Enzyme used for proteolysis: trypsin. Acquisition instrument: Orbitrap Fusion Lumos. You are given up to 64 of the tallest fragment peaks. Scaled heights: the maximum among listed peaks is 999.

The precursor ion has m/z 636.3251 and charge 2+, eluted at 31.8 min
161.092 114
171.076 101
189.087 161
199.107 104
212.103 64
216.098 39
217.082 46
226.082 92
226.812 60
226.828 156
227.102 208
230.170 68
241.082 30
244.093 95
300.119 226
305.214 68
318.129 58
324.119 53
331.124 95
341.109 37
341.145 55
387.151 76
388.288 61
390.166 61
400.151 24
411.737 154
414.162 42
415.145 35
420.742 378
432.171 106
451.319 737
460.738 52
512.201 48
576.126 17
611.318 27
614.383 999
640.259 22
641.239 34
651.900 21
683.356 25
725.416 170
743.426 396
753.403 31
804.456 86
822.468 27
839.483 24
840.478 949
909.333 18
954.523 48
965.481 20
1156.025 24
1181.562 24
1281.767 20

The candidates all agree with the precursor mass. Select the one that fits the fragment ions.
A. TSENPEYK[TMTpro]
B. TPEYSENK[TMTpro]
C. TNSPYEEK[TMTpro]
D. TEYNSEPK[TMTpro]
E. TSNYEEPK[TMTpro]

Answer A: TSENPEYK[TMTpro].

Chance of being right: 0.99
Fragment ions: 614.383: y2 | 840.478: y4 | 451.319: y1 | 743.426: y3 | 420.742: y4++ | 300.119: b3-H2O | 227.102: int PE | 725.416: y3-H2O | 189.087: b2 | 411.737: y4-H2O++ | 161.092: a2 | 432.171: b4 | 199.107: int PE-CO | 171.076: b2-H2O | 331.124: int SEN | 244.093: int EN | 226.082: int EN-H2O | 305.214: intact tag | 212.103: int NP | 390.166: int PEY | 318.129: b3 | 341.145: int ENP | 954.523: y5 | 512.201: b5-NH3 | 217.082: int SE | 414.162: b4-H2O | 216.098: int EN-CO | 415.145: b4-NH3 | 641.239: b6-NH3 | 822.468: y4-H2O | 640.259: b6-H2O